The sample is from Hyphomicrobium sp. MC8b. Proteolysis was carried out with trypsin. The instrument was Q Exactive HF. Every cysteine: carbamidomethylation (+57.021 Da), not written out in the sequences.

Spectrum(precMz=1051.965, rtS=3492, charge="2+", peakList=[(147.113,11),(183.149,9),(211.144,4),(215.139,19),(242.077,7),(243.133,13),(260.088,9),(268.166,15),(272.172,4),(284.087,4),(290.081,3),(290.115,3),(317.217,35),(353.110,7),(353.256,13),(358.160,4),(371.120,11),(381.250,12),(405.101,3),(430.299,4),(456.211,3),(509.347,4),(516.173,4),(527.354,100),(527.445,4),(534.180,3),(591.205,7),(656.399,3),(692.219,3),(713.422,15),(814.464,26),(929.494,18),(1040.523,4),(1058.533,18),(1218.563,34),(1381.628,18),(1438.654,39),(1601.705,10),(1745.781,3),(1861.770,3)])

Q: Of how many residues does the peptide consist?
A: Number of residues: 19.

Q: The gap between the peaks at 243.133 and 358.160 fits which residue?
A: The observed gap, 115.027, agrees with the residue mass of aspartate (D), 115.027.

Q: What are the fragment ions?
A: y1 +K at 147.11 | y3 +GL at 317.22 | y4 +I at 430.30 | y5 +P at 527.35 | y6 +E at 656.40 | y7 +G at 713.42 | y8 +T at 814.46 | y9 +D at 929.49 | y10 +E at 1058.53 | y11 +C at 1218.56 | y12 +Y at 1381.63 | y13 +G at 1438.65 | y14 +Y at 1601.71 | y16 +GS at 1745.78 | b2 +IE at 243.13 | b3 +D at 358.16 | y10-H2O at 1040.52 | a2 at 215.14 | int. PI-CO at 183.15 | int. PI at 211.14 | int. DGS-H2O at 242.08 | int. DGS at 260.09 | int. PIG at 268.17 | int. CE at 290.08 | int. PIGL at 381.25

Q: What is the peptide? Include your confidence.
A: IEDGSYGYCEDTGEPIGLK
Conf.: 99%

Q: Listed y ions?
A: y1, y3, y4, y5, y6, y7, y8, y9, y10, y11, y12, y13, y14 and y16.